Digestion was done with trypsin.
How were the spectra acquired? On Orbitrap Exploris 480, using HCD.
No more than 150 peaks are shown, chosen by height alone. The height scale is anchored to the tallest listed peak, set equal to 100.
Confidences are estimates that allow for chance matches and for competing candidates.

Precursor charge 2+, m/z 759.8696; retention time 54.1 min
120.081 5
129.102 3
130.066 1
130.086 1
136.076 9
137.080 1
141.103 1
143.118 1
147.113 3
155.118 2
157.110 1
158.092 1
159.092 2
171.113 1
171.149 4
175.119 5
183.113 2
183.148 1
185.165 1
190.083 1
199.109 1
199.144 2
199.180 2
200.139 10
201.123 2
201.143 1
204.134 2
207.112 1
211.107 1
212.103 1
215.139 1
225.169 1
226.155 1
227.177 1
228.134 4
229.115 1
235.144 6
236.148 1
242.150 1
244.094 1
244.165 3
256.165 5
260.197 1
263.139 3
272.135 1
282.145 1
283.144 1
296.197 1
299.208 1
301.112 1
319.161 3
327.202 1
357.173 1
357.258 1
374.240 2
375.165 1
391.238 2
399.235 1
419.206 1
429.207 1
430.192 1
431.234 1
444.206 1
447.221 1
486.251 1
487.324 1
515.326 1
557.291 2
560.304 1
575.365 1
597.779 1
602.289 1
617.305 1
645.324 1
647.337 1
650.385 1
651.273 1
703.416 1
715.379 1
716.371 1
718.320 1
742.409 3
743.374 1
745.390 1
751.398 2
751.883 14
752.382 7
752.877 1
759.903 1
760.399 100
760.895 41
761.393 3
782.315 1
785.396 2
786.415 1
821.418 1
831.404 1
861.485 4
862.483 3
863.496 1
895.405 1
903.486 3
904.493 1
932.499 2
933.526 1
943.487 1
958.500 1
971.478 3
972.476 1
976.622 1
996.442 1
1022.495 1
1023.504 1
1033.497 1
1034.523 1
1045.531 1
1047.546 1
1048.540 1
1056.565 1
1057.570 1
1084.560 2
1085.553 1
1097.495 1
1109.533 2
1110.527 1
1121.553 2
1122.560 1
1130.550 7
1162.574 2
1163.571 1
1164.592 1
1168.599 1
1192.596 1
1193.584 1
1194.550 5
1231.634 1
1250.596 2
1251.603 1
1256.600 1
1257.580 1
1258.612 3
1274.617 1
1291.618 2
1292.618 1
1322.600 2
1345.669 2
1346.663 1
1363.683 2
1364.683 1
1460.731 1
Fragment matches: 147.113 y1 +K | 244.165 y2 +P | 391.238 y3 +F | 575.365 y5 +AI | 703.416 y7 +GA | 1022.495 y10 +GDM[Oxidation] | 1109.533 y11 +S | 1256.600 y12 +F | 263.139 b2 +VY | 129.102 y1-H2O | 130.086 y1-NH3 | 226.155 y2-H2O | 958.500 y10-CH4SO | 1045.531 y11-CH4SO | 1192.596 y12-CH4SO | 651.273 b6-H2O | 1257.580 b12-H2O | 235.144 a2 | 120.081 imm. F | 136.076 imm. Y | 137.080 imm. Y iso1 | 236.148 a2 iso1 | 1023.504 y10 iso1 | 1110.527 y11 iso1
Ranked matches:
- VYFSGDM[Oxidation]GAAIFPK, firm
Mods: oxidation on M7
Molecular formula: C71H103N15O20S
Calculated monoisotopic mass: 1517.7225 Da
Precursor mass error: +1.4 ppm
Intensity explained: 13%
Bond coverage: 8 of 13
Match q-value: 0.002